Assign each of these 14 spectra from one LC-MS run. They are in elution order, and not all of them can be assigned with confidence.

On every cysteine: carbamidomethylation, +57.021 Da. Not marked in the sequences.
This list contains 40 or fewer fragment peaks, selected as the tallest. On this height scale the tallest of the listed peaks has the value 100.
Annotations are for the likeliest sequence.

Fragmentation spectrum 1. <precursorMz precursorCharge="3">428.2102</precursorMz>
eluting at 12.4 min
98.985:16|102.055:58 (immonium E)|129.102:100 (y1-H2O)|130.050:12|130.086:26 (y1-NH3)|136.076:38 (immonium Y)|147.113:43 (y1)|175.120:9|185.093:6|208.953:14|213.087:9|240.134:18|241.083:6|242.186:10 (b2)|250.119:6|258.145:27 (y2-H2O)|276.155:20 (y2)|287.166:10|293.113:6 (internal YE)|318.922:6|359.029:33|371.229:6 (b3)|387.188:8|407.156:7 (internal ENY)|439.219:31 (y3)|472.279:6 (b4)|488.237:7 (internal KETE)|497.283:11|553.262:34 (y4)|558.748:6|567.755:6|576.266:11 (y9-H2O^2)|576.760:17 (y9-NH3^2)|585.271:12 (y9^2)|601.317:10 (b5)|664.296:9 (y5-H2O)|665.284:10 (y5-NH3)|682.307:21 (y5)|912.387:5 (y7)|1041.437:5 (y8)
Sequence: LKETEENYEK, probability 0.99
Neutral mass: 1281.609 Da

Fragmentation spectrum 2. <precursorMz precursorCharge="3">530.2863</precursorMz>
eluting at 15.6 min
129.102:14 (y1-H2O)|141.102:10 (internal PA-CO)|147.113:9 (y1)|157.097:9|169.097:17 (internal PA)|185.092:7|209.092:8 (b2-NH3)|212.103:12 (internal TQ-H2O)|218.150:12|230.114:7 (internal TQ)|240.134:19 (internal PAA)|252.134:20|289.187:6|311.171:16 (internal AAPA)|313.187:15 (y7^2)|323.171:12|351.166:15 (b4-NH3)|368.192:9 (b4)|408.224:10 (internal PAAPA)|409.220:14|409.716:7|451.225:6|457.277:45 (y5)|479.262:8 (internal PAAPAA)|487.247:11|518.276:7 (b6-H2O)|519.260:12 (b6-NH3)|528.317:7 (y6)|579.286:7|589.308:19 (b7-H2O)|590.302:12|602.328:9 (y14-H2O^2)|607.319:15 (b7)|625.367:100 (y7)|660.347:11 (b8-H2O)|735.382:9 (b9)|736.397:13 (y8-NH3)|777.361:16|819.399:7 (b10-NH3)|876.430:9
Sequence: QPAAPAAAGTQPAAAAPK, probability 0.90
Neutral mass: 1587.837 Da

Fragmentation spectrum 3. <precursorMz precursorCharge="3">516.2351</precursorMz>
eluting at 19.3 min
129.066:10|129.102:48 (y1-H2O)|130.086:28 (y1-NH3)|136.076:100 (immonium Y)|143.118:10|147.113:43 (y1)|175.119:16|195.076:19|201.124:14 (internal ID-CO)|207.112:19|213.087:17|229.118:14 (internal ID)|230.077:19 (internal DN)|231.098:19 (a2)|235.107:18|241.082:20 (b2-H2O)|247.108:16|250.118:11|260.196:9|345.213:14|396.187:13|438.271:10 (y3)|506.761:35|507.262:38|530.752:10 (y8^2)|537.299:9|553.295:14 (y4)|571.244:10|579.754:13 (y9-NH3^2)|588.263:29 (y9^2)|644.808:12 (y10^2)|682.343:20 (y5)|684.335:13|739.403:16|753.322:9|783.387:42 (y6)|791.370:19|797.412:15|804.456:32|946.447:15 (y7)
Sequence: EEIDNYTEDYKK, probability 0.99
Neutral mass: 1545.683 Da

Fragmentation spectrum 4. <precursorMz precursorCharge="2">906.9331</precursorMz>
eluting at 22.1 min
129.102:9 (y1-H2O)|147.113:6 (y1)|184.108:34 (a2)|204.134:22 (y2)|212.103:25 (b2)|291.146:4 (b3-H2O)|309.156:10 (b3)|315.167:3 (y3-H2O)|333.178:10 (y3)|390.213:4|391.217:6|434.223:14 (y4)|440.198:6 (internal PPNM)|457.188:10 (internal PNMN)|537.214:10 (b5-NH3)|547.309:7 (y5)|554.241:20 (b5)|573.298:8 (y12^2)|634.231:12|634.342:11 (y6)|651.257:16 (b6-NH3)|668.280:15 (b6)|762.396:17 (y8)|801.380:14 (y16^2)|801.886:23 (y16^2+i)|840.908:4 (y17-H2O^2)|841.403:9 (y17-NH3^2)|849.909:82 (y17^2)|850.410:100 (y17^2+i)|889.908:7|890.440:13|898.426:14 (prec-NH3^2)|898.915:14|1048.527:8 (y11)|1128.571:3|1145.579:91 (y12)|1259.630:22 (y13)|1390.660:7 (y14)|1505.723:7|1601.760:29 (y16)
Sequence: NPPNMNPGTQGASLTEGK, probability 0.99
Neutral mass: 1811.852 Da

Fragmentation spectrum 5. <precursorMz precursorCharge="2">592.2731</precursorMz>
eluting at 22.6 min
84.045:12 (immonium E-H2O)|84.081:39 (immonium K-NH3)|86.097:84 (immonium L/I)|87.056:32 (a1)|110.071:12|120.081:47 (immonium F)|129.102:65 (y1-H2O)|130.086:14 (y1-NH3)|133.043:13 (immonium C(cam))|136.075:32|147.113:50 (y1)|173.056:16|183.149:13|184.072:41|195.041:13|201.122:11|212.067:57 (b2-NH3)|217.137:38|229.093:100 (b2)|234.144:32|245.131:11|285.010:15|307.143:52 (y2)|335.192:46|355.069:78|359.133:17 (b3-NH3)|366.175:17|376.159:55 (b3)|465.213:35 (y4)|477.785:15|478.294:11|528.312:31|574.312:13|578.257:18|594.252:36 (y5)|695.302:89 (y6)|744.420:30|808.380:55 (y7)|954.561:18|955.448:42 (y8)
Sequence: NNFLTESACK, probability 0.99
Neutral mass: 1182.532 Da

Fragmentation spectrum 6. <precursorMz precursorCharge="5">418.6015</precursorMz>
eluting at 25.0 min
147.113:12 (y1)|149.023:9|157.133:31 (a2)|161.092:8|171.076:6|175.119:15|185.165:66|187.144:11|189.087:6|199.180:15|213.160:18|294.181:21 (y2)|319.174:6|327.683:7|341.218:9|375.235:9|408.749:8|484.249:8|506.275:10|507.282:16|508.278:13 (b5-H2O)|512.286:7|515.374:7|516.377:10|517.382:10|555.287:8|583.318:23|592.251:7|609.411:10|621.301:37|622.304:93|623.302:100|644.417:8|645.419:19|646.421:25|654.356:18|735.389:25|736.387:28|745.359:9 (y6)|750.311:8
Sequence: ALLNNSHYYHMAQHDFK, probability 0.60 or VATSPTFDGKLSDM[Oxidation]DDVFK, probability 0.10
Neutral mass: 2087.971 Da

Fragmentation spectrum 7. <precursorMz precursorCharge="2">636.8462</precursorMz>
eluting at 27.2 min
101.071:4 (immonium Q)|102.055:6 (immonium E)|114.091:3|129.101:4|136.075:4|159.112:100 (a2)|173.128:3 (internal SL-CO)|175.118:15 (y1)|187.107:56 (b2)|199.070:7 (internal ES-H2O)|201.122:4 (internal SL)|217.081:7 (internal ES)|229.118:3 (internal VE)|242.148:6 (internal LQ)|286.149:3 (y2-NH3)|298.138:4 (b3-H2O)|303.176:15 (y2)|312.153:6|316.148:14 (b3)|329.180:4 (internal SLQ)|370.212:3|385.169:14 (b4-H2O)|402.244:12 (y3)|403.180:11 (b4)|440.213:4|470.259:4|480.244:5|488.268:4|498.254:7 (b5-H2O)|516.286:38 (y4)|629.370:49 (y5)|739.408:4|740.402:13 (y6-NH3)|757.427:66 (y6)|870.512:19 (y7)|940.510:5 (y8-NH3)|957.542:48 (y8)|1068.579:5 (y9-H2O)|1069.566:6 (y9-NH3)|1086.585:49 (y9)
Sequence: SVESLQLNVQR, probability 0.90 or SVESLQINVQR, probability 0.05
Neutral mass: 1271.678 Da

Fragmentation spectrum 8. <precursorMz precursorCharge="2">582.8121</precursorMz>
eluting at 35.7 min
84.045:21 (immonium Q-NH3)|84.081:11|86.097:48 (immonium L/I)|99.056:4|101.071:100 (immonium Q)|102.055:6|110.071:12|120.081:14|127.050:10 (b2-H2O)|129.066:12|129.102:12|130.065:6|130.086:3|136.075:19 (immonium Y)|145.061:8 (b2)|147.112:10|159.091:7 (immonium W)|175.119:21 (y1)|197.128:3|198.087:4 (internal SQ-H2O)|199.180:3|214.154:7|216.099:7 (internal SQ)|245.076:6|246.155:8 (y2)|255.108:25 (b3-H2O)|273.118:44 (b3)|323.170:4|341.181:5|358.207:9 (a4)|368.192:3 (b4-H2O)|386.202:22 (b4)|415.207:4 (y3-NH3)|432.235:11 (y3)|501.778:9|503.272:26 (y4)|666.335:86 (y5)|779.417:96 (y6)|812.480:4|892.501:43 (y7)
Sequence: GSQIIYAWAR, probability 0.99
Neutral mass: 1163.610 Da

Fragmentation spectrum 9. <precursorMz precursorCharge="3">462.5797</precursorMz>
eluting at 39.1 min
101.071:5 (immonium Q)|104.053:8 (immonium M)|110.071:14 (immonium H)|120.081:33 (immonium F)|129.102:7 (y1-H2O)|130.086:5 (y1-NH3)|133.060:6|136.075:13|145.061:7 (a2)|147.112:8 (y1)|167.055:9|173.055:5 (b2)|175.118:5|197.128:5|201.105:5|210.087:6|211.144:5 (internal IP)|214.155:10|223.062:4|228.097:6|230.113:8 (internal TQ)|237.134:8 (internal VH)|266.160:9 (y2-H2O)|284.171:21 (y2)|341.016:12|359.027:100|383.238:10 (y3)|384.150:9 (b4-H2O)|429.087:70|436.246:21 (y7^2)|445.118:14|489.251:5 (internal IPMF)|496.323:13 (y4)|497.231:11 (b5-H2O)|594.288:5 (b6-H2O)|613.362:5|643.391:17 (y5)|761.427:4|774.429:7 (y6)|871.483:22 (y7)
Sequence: DGTQIPMFLVHK, probability 0.98
Neutral mass: 1384.717 Da

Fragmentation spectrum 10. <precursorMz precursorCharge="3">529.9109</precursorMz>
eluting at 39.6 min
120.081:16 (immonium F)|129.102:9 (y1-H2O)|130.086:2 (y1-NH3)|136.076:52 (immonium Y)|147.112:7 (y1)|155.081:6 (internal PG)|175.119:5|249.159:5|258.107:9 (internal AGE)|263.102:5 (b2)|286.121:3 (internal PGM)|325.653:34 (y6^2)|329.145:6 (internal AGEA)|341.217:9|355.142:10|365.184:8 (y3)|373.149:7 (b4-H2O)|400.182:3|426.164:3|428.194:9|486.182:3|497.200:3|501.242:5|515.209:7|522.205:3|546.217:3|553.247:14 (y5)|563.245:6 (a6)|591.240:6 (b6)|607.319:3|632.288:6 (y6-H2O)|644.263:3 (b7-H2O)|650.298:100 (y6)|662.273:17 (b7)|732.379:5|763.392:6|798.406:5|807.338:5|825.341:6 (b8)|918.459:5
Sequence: FDAGEAAYIPGMSMK, probability 0.99
Neutral mass: 1586.711 Da

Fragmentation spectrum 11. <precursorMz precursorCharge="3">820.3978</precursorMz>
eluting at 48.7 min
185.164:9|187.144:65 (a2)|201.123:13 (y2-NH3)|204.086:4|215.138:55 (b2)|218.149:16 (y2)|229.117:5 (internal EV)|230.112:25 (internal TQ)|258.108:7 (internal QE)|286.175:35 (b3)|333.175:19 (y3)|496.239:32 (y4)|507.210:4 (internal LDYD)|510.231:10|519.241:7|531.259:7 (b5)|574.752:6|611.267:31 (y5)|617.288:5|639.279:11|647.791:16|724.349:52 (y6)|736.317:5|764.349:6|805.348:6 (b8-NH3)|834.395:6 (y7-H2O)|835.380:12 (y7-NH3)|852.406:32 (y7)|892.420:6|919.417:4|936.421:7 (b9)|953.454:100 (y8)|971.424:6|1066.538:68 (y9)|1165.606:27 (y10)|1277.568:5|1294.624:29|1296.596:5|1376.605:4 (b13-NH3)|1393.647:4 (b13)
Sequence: TLAMNSGFNTQEVITQLDYDAK, probability 0.99
Neutral mass: 2458.172 Da

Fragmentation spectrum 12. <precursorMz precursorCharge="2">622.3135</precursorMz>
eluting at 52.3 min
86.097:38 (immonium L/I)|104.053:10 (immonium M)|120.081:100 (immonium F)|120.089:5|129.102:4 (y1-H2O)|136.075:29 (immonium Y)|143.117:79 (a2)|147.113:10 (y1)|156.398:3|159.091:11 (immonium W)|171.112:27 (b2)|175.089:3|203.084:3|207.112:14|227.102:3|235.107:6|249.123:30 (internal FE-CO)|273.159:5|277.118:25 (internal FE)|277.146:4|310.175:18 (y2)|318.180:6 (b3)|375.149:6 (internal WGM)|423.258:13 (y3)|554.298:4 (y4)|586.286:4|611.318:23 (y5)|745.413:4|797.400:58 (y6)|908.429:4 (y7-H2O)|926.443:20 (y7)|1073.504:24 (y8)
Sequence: GIFEWGMLYK, probability 0.99
Neutral mass: 1242.612 Da

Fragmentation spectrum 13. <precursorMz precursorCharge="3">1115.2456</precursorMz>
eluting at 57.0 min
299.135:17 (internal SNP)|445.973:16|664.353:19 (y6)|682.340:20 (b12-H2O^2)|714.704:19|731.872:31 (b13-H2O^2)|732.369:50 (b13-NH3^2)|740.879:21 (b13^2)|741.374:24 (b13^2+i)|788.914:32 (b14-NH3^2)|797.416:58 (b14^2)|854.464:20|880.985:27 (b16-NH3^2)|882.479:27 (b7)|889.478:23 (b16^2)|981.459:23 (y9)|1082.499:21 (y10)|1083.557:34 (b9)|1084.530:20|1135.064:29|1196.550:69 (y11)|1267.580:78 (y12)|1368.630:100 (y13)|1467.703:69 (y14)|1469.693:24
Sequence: QIVHQYISNPNSVILAVVTANTDMATSESLK, probability 0.90
Neutral mass: 3342.715 Da

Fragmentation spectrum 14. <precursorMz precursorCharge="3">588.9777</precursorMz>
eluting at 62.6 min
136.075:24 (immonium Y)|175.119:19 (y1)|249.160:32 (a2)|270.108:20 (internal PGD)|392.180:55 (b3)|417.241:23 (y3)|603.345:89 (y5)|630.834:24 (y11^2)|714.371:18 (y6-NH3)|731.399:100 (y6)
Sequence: LYDLPGDFLQSVLER, probability 0.90
Neutral mass: 1763.911 Da

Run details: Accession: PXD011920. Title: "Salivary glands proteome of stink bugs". Comparative proteomics of salivary glands from two phytophagous stink bugs, the invasive brown marmorated stink bug and the native southern green stink bug, to characterise salivary proteins potentially involved in plant-insect interactions. Salivary glands were dissected from mature females of each species and analysed by LC-MS/MS. Sample conditions: material: salivary glands (mature females); extract: soluble protein, trypsin digest. Protease for the digest: trypsin. Mass spectrometer used: Q Exactive Plus.